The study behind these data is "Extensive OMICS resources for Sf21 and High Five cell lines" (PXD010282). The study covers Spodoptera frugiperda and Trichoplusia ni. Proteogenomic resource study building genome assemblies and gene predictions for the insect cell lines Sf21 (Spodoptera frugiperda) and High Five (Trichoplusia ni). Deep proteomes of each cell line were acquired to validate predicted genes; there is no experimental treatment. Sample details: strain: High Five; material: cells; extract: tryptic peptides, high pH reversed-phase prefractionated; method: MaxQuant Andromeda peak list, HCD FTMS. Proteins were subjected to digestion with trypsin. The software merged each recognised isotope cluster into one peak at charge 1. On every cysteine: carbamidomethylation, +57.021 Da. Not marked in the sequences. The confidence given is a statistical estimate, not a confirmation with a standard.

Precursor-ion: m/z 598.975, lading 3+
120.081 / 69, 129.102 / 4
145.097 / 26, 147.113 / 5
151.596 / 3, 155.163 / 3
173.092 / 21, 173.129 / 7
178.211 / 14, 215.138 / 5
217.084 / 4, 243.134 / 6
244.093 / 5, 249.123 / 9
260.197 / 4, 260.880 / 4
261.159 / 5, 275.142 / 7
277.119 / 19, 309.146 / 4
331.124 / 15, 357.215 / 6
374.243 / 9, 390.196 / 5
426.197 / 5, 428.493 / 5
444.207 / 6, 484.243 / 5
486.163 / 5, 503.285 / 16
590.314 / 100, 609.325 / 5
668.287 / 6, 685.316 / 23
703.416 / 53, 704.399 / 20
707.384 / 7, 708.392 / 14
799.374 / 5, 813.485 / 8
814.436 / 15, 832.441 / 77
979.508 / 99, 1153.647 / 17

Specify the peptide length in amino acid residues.
It contains 16 residues.

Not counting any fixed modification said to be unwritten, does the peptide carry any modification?
None to report.

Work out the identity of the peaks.
120.081 is imm F; 129.102 is y1-H2O; 145.097 is a2; 147.113 is y1; 173.092 is b2; 215.138 is internal-LE-CO; 243.134 is internal-LE; 244.093 is internal-EN; 249.123 is internal-FE-CO; 260.197 is y2; 261.159 is internal-LF; 277.119 is internal-FE; 331.124 is internal-ENS; 357.215 is y3-NH3; 374.243 is y3; 444.207 is internal-SLEN; 484.243 is b5-H2O; 503.285 is y4; 590.314 is y5; 685.316 is b7-H2O; 814.436 is y7-H2O; 832.441 is y7; 979.508 is y8

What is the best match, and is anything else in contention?
TASLENSLFELSENLK
Estimated confidence: firm

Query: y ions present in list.
y1, y2, y3, y4, y5, y7 and y8.

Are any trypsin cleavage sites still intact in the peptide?
Zero.